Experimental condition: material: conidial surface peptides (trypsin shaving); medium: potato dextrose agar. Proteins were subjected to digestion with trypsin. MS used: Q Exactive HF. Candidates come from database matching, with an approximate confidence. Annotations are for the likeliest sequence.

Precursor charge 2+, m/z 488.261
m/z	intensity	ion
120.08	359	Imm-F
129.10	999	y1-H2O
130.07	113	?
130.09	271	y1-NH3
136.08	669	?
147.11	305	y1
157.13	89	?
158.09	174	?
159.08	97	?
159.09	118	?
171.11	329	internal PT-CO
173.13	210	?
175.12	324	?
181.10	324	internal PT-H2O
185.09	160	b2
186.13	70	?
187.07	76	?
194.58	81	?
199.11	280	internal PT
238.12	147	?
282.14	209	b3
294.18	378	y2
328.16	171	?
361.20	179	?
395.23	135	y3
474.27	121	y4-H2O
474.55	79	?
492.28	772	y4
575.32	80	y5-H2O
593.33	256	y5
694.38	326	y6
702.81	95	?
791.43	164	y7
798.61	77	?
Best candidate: (ac)-AAPTTPTFK
ID confidence: firm
Modifications: acetylation on the N-terminus
Monoisotopic mass: 974.5073 Da
Share of listed intensity explained: 66%
Backbone bonds with an ion: 7 of 8
Observed mass: 974.507 Da